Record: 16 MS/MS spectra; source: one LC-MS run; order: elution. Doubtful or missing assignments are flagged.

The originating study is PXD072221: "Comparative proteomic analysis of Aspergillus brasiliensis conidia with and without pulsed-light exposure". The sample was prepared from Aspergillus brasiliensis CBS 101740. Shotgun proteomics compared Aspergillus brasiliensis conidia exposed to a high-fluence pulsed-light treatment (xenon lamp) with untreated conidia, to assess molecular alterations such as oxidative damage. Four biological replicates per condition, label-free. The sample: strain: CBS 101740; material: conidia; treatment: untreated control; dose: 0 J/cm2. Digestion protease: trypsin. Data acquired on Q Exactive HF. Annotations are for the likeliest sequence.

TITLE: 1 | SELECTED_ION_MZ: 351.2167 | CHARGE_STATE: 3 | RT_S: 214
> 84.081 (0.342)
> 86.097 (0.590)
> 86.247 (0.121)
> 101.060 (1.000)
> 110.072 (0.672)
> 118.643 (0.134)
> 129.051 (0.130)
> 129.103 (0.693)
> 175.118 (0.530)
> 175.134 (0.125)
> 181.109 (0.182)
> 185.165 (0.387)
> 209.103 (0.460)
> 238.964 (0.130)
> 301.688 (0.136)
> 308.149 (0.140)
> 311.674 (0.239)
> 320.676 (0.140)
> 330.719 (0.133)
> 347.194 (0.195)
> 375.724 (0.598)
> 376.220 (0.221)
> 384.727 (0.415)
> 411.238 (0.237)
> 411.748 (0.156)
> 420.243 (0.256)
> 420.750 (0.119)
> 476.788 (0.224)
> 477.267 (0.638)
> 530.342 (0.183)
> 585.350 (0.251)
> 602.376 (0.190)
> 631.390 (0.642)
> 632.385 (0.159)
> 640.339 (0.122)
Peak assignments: 84.081 (Imm-K-17), 86.097 (Imm-L/I), 110.072 (Imm-H), 129.103 (y1-18), 181.109 (internal AH-28), 185.165 (a2), 209.103 (internal AH), 375.724 (y6-18^2+), 376.220 (y6-17^2+), 384.727 (y6^2+), 411.238 (y7-18^2+), 420.243 (y7^2+), 476.788 (y8^2+), 530.342 (y4), 631.390 (y5)
Possible sequences:
- VLAHTQVRK (prob. 99%)
Modifications: none; Theoretical neutral mass: 1050.6298 Da; Bonds covered: 5 of 8; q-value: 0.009; Organism: Aspergillus brasiliensis; Stretches of unproven order: Q6-K9

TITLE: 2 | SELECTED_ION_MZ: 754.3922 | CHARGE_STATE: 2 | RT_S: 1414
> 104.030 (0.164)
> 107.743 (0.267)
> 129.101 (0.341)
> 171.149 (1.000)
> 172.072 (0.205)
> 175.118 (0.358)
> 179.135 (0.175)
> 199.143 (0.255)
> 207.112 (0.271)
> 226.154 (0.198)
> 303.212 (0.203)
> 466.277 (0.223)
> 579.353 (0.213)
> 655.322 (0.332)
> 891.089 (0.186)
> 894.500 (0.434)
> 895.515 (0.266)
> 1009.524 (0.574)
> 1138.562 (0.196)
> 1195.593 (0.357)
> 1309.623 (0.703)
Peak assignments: 171.149 (a2), 172.072 (internal NG), 175.118 (y1), 199.143 (b2), 303.212 (y2), 466.277 (y3), 579.353 (y4), 655.322 (y11^2+), 894.500 (y7), 1009.524 (y8), 1138.562 (y9), 1195.593 (y10), 1309.623 (y11)
Possible sequences:
- VVNGEDSEVLYKR (prob. 99%)
Modifications: none; Theoretical neutral mass: 1506.7678 Da; Bonds covered: 9 of 12; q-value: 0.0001; Organism: Aspergillus brasiliensis; Stretches of unproven order: S7-V9

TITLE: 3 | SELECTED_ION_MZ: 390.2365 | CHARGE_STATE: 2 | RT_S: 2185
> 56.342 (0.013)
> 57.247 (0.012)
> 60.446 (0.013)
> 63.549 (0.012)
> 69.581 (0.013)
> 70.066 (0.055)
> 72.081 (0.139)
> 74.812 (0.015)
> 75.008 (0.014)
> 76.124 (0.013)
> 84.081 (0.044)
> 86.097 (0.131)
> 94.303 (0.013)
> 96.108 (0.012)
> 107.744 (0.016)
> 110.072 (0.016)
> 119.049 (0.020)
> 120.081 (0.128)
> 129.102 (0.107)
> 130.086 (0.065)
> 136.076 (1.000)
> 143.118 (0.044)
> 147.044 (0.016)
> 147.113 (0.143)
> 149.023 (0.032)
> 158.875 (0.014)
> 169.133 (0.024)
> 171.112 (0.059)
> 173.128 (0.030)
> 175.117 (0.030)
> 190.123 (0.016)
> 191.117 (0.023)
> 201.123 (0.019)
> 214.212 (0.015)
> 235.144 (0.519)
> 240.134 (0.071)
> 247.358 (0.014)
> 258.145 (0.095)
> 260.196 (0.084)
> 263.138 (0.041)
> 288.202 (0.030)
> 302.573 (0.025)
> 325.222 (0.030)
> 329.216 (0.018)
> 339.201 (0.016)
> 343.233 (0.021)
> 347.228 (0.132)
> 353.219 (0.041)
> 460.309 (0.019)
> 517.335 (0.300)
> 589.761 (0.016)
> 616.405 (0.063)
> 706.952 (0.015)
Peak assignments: 72.081 (Imm-V), 84.081 (Imm-K-17), 86.097 (Imm-L/I), 129.102 (y1-18), 130.086 (y1-17), 136.076 (Imm-Y), 143.118 (internal GI-28), 147.113 (y1), 171.112 (internal GI), 173.128 (internal IS-28), 201.123 (internal IS), 235.144 (a2), 240.134 (internal GIS-18), 258.145 (internal GIS), 260.196 (y2), 263.138 (b2), 329.216 (y3-18), 347.228 (y3), 460.309 (y4), 517.335 (y5), 616.405 (y6)
Possible sequences:
- YVGISLK (prob. 99%)
Modifications: none; Theoretical neutral mass: 778.4589 Da; Bonds covered: 6 of 6; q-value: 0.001; Organism: Aspergillus brasiliensis; Stretches of unproven order: none

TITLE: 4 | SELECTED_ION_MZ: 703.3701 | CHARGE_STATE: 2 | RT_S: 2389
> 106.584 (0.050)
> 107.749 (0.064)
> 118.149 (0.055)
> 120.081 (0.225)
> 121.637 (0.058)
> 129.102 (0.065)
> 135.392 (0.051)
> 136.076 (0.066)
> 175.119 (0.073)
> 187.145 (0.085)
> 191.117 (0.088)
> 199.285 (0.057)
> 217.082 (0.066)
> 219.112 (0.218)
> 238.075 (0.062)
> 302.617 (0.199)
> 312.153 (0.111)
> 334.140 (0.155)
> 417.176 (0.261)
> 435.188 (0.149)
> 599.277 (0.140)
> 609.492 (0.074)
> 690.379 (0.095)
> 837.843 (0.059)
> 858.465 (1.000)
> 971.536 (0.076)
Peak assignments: 120.081 (Imm-F), 129.102 (y1-18), 191.117 (a2), 217.082 (internal DT), 219.112 (b2), 334.140 (b3), 417.176 (b4-18), 435.188 (b4), 690.379 (y7), 858.465 (y9), 971.536 (y10)
Possible sequences:
- FADTIPAGSSAQLK (prob. 90%)
Modifications: none; Theoretical neutral mass: 1404.7249 Da; Bonds covered: 5 of 13; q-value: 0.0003; Organism: Aspergillus brasiliensis; Stretches of unproven order: F1-A2, P6-A7, G8-K14

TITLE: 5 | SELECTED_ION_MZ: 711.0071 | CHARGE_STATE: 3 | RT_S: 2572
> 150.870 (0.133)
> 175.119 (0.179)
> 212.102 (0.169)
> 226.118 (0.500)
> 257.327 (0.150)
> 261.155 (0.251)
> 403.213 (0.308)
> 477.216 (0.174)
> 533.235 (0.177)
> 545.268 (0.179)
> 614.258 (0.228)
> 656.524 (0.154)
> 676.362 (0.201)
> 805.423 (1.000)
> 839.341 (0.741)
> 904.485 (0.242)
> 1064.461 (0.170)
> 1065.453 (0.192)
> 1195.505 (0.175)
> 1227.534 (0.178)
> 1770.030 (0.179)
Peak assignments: 212.102 (internal NP), 226.118 (internal PQ), 261.155 (y2), 403.213 (y7^2+), 545.268 (internal PNSFV), 614.258 (b11^2+), 805.423 (y7), 839.341 (b8), 904.485 (y8), 1064.461 (b10), 1227.534 (b11)
Possible sequences:
- VDANHGMNPQYVPNSFVNK (prob. 90%)
Modifications: none; Theoretical neutral mass: 2129.9953 Da; Bonds covered: 5 of 18; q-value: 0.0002; Organism: Aspergillus brasiliensis; Stretches of unproven order: V1-N8, P9-Q10, P13-V17, N18-K19

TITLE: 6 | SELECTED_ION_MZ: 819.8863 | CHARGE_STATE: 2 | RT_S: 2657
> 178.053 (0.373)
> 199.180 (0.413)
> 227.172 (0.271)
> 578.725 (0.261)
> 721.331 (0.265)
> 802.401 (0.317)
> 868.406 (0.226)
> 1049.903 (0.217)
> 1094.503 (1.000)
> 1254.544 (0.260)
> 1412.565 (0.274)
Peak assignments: 199.180 (a2), 227.172 (b2), 721.331 (y7), 868.406 (y8), 1094.503 (y10), 1254.544 (y11)
Possible sequences:
- LIGTC[Carbamidomethyl]PEFSAADTEK (prob. 90%)
Modifications: carbamidomethylation on C5; Theoretical neutral mass: 1637.7607 Da; Bonds covered: 5 of 14; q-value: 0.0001; Organism: Aspergillus brasiliensis; Stretches of unproven order: G3-T4, P6-E7, S9-K15

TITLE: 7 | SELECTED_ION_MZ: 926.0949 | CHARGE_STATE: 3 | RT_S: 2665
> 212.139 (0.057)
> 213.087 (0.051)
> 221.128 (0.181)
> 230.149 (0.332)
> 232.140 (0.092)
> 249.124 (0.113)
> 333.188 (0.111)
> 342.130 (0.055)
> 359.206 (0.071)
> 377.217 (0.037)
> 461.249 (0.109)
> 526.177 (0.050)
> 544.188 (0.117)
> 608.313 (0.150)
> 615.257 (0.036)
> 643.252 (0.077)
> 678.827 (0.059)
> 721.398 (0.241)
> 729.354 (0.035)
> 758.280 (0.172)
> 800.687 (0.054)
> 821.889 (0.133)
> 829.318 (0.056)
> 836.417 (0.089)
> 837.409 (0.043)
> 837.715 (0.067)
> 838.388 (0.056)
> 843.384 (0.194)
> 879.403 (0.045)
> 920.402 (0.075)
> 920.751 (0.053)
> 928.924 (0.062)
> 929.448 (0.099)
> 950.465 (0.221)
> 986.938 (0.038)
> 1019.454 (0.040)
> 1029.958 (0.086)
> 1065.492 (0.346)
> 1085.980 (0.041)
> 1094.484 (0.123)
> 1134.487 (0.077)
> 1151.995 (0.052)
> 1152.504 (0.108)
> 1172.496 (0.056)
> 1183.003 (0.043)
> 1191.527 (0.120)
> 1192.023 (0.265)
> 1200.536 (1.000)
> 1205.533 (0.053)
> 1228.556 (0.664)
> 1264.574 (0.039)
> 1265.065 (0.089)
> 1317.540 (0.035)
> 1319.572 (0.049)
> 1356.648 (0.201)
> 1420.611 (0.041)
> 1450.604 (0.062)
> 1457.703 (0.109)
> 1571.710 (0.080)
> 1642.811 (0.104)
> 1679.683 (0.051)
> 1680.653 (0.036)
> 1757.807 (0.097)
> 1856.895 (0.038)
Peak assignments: 212.139 (internal TK-18), 213.087 (internal PD), 221.128 (a2), 230.149 (internal TK), 232.140 (y2), 249.124 (b2), 333.188 (y3), 342.130 (internal PDE), 359.206 (b3-18), 377.217 (b3), 461.249 (y4), 544.188 (internal PDESD), 608.313 (y5), 643.252 (internal PDESDV), 678.827 (y11^2+), 721.398 (y6), 729.354 (y12^2+), 800.687 (y21^3+), 821.889 (y14^2+), 836.417 (y7), 843.384 (y22^3+), 879.403 (y15^2+), 920.402 (b8), 928.924 (y16^2+), 950.465 (y8), 1019.454 (b9), 1029.958 (y18^2+), 1065.492 (y9), 1085.980 (y19-17^2+), 1094.484 (y19^2+), 1134.487 (b10), 1151.995 (y20^2+), 1152.504 (y20^2+ iso1), 1191.527 (y21-18^2+), 1192.023 (y21-17^2+), 1200.536 (y21^2+), 1205.533 (b11), 1228.556 (y10), 1264.574 (y22^2+), 1265.065 (y22^2+ iso1), 1319.572 (b12), 1356.648 (y11), 1420.611 (b13), 1457.703 (y12), 1642.811 (y14), 1757.807 (y15), 1856.895 (y16)
Possible sequences:
- FTKPDESDVDANTKYDNDLFQTGR (prob. 99%)
Modifications: none; Theoretical neutral mass: 2775.2624 Da; Bonds covered: 20 of 23; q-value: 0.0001; Organism: Aspergillus brasiliensis; Stretches of unproven order: F1-T2, S7-D8, G23-R24

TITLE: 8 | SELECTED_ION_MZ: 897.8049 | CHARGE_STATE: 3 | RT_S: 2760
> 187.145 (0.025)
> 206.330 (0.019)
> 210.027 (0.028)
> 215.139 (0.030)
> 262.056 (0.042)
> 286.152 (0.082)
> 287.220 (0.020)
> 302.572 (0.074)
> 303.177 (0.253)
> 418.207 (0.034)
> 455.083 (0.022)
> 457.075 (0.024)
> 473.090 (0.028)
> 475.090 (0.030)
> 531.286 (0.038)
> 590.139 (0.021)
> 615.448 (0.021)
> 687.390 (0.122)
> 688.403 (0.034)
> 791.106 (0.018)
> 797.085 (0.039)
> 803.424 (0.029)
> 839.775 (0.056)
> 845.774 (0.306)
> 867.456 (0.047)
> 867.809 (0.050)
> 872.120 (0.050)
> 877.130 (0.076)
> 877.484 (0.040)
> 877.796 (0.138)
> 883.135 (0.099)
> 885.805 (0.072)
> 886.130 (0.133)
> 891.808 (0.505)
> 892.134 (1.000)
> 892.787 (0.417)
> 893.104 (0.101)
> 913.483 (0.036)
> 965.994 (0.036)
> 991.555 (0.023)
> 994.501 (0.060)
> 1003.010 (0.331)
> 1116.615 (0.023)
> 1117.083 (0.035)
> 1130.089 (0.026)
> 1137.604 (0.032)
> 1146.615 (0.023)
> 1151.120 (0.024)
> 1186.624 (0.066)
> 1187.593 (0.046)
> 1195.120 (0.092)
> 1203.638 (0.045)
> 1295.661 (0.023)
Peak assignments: 187.145 (internal IT-28), 215.139 (internal IT), 286.152 (b2), 303.177 (y2), 418.207 (y3), 687.390 (y5), 845.774 (y22^3+), 891.808 (p-18^3+), 892.134 (p-17^3+), 913.483 (y16^2+), 994.501 (b18-17^2+), 1003.010 (b18^2+), 1137.604 (b20^2+), 1195.120 (b21^2+), 1203.638 (y21^2+)
Possible sequences:
- REPTPERPVGPC[Carbamidomethyl]ITSVLDLRDQR (prob. 60%)

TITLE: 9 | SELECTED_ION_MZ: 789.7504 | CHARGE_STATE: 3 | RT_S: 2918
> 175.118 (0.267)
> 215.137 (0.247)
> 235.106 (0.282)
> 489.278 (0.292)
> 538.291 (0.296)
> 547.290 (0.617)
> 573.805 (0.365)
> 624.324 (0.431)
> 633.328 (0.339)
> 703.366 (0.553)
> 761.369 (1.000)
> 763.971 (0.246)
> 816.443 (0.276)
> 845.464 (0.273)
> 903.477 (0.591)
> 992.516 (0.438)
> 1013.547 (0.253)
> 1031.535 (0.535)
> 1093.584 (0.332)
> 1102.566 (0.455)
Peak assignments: 175.118 (y1), 489.278 (y4), 538.291 (b10-18^2+), 547.290 (b10^2+), 573.805 (b11-18^2+), 624.324 (b12-18^2+), 633.328 (b12^2+), 703.366 (y6), 816.443 (y7), 845.464 (b8), 903.477 (y8), 992.516 (b9), 1013.547 (y9-18), 1031.535 (y9), 1093.584 (b10), 1102.566 (y10)
Possible sequences:
- RPPQAPPTFTATAQSIVDDAKR (prob. 90%)
Modifications: none; Theoretical neutral mass: 2366.2343 Da; Bonds covered: 10 of 21; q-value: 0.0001; Organism: Aspergillus brasiliensis; Stretches of unproven order: R1-T8, A11-T12, V17-D18, D19-K21

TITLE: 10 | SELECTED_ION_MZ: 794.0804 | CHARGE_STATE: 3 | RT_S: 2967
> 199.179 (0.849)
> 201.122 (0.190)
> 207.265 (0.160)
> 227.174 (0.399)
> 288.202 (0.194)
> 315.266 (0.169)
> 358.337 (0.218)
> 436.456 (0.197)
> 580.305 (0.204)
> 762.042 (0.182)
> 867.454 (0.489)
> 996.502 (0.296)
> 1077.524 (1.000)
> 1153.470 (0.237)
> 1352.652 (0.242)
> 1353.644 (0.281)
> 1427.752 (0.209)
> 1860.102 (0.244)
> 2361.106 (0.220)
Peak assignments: 199.179 (a2), 201.122 (internal SI), 227.174 (b2), 288.202 (y2), 580.305 (y4), 867.454 (y7), 996.502 (y8), 1077.524 (y18^2+), 1352.652 (y11), 1353.644 (y11 iso1)
Possible sequences:
- LIAETDEKKNELESSIYELR (prob. 90%)
Modifications: none; Theoretical neutral mass: 2379.2169 Da; Bonds covered: 6 of 19; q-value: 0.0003; Organism: Aspergillus brasiliensis; Stretches of unproven order: A3-K9, N10-L12, S14-I16, Y17-E18, L19-R20

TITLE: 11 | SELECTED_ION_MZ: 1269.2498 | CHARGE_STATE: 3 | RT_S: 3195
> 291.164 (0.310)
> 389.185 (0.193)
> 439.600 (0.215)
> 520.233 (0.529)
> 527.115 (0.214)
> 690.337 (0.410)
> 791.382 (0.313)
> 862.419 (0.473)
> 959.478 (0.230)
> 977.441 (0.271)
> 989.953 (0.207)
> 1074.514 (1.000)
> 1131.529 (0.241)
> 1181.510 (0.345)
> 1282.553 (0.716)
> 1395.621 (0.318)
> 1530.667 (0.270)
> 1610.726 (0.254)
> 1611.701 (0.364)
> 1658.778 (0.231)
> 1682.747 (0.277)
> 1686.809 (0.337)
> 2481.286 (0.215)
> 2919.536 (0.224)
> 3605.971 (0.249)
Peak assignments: 291.164 (y3), 520.233 (y5), 690.337 (y7), 791.382 (y8), 862.419 (y9), 959.478 (b8), 977.441 (y10), 989.953 (b18-18^2+), 1074.514 (b9), 1131.529 (b10), 1181.510 (y12), 1282.553 (y13), 1395.621 (y14), 1610.726 (y16), 1686.809 (b16)
Possible sequences:
- VPQTTRFEDGPNSTGVYM[Oxidation]QASQLTGM[Oxidation]DATGINDGSK (prob. 90%)
Modifications: oxidation on M18 and oxidation on M26; Theoretical neutral mass: 3804.7207 Da; Bonds covered: 14 of 35; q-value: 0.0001; Organism: Aspergillus brasiliensis; Stretches of unproven order: V1-E8, P11-V16, Y17-A20, S21-Q22, G25-M26, G30-I31, N32-D33, G34-K36

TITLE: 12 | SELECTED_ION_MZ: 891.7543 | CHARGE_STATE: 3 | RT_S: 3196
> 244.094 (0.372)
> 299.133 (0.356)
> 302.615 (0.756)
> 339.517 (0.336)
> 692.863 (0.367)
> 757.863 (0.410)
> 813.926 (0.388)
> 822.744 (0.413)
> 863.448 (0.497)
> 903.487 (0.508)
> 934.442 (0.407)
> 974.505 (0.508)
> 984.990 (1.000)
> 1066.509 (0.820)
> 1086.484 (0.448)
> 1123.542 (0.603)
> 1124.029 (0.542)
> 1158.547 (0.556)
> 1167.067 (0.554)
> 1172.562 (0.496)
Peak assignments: 244.094 (b3), 299.133 (internal PSN), 692.863 (y13^2+), 813.926 (y15^2+), 863.448 (y16^2+), 903.487 (y8), 974.505 (y9), 984.990 (y18^2+), 1066.509 (y19^2+), 1123.542 (y20^2+), 1158.547 (y21-17^2+), 1167.067 (y21^2+)
Possible sequences:
- AGDPSNYNEVIETATHAGKDEDLVK (prob. 90%)
Modifications: none; Theoretical neutral mass: 2672.2566 Da; Bonds covered: 10 of 24; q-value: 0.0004; Organism: Aspergillus brasiliensis; Stretches of unproven order: A1-D3, N8-E9, I11-E12, T13-H16, G18-K25

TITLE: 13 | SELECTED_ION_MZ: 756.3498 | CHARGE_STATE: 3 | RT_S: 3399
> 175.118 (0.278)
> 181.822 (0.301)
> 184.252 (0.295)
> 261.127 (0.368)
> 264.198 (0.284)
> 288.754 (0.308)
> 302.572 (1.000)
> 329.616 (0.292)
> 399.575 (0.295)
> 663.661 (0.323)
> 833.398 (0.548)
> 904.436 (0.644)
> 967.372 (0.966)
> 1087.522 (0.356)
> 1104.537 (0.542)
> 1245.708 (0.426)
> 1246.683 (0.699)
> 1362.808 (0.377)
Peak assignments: 175.118 (y1), 833.398 (y7), 904.436 (y8), 967.372 (b9), 1087.522 (y10-17), 1104.537 (y10)
Possible sequences:
- DGGEEHINDPVSIANMQDAVR (prob. 90%)
Modifications: none; Theoretical neutral mass: 2266.0284 Da; Bonds covered: 5 of 20; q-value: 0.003; Organism: Aspergillus brasiliensis; Stretches of unproven order: D1-D9, P10-V11, S12-I13, N15-V20

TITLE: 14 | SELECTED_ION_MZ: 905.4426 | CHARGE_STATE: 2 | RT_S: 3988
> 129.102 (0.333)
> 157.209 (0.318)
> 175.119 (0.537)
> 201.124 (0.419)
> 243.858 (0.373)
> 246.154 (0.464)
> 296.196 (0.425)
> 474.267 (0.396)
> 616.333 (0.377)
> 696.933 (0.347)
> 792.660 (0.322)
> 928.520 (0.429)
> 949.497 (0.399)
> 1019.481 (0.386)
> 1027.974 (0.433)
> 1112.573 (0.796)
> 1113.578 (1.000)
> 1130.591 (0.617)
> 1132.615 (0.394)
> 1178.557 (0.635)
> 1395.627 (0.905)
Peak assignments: 175.119 (y1), 201.124 (b2), 246.154 (y2), 296.196 (b3-18), 474.267 (y4), 949.497 (y8), 1178.557 (y10), 1395.627 (y12)
Possible sequences:
- LSLTGC[Carbamidomethyl]NDQSFLEVAR (prob. 90%)
Modifications: carbamidomethylation on C6; Theoretical neutral mass: 1808.8727 Da; Bonds covered: 7 of 15; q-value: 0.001; Organism: Aspergillus brasiliensis; Stretches of unproven order: L1-S2, L3-T4, G5-C6, N7-D8, Q9-L12, E13-V14

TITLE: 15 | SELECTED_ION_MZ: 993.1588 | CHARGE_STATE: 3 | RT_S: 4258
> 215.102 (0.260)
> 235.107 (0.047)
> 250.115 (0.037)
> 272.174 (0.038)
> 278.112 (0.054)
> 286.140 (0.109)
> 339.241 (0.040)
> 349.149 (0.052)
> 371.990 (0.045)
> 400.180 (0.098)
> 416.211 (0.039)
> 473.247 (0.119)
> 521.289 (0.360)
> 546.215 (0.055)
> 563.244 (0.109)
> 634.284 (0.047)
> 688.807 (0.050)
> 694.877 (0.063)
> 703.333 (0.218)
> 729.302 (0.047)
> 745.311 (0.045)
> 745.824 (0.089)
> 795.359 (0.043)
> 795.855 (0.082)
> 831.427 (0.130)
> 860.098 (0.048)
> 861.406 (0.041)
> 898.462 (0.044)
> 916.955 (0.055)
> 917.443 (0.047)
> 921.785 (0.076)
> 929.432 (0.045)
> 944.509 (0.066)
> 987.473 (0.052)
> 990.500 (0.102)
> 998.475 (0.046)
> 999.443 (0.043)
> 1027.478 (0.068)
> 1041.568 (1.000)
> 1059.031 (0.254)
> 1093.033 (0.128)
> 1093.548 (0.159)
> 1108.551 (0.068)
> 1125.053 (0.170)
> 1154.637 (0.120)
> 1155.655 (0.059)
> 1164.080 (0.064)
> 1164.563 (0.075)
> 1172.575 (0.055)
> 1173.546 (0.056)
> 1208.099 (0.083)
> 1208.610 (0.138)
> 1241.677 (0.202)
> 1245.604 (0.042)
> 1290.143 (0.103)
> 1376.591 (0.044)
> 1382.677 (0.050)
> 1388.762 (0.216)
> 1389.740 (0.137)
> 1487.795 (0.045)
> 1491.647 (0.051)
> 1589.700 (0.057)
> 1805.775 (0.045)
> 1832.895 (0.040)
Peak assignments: 215.102 (b2), 235.107 (internal YA), 272.174 (y2), 278.112 (internal NY), 286.140 (b3), 349.149 (internal ANY), 400.180 (b4), 416.211 (y7^2+), 473.247 (y4), 521.289 (y9^2+), 546.215 (b5-17), 563.244 (b5), 634.284 (b6), 688.807 (b12^2+), 694.877 (y12^2+), 703.333 (y6), 745.311 (b7-17), 745.824 (b13^2+), 795.359 (b14^2+), 795.855 (b14^2+ iso1), 831.427 (y7), 861.406 (b8), 916.955 (y16^2+), 921.785 (y24^3+), 944.509 (y8), 987.473 (p-17^3+), 990.500 (y17^2+), 998.475 (b9), 1041.568 (y9), 1059.031 (y18^2+), 1108.551 (y19^2+), 1154.637 (y10), 1164.080 (y20-17^2+), 1172.575 (y20^2+), 1208.099 (y21^2+), 1208.610 (y21^2+ iso1), 1241.677 (y11), 1376.591 (b12), 1388.762 (y12), 1487.795 (y13), 1589.700 (b14), 1805.775 (b16-18), 1832.895 (y16)
Possible sequences:
- DVANYAQVHFC[Carbamidomethyl]ANVFSLPLKTESNPR (prob. 99%)
Modifications: carbamidomethylation on C11; Theoretical neutral mass: 2976.4552 Da; Bonds covered: 20 of 25; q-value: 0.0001; Organism: Aspergillus brasiliensis; Stretches of unproven order: D1-V2, C11-A12, T21-E22, S23-N24, P25-R26

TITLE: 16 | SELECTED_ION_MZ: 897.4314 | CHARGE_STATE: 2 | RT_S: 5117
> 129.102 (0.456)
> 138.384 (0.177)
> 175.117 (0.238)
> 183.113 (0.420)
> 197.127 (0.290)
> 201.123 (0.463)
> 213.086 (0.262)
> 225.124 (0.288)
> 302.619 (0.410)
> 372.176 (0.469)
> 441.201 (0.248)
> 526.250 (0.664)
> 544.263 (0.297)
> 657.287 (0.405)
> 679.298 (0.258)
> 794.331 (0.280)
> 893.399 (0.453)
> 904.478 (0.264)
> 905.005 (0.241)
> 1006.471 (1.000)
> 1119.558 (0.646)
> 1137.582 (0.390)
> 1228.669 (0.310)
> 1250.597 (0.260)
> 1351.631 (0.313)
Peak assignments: 175.117 (y1), 225.124 (b2-18), 372.176 (b3), 526.250 (b5-18), 544.263 (b5), 657.287 (b6-18), 679.298 (y6), 794.331 (y7), 893.399 (y8), 1006.471 (y9), 1119.558 (y10), 1250.597 (y11), 1351.631 (y12)
Possible sequences:
- [Acetyl]-SLEATMIIVDNSESSR (prob. 99%)
Modifications: acetylation on the N-terminus; Theoretical neutral mass: 1792.8513 Da; Bonds covered: 9 of 15; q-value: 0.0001; Organism: Aspergillus brasiliensis; Stretches of unproven order: S1-E3, N11-S15